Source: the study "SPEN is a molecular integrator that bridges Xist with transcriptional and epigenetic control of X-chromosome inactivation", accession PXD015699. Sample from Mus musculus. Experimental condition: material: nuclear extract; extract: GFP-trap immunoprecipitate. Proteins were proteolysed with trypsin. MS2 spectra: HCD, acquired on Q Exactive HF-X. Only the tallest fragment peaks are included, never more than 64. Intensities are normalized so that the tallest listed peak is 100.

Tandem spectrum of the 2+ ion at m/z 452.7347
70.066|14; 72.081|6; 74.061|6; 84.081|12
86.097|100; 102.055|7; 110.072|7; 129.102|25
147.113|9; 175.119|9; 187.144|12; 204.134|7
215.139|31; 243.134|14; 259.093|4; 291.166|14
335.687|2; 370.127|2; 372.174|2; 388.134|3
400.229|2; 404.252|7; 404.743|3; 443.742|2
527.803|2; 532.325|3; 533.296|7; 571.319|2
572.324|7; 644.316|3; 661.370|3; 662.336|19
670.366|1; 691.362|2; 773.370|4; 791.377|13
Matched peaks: y1 +K 147.113; y2 +G 204.134; y3 +S 291.166; y4 +L 404.252; y5 +E 533.296; y6 +E 662.336; y7 +E 791.377; b2 +IE 243.134; b3 +E 372.174; y1-H2O 129.102; y7-H2O 773.370; a2 215.139; int(EE) 259.093; int(EEE-H2O) 370.127; int(EEE) 388.134; immonium K-NH3 84.081; immonium L/I 86.097; immonium E 102.055
Top candidate: IEEELSGK, good, 95%
Formula: C38H65N9O16
Calculated monoisotopic mass: 903.4549 Da
Precursor error: -0.1 ppm
Share of listed intensity explained: 76%
Bond coverage: 7 of 7
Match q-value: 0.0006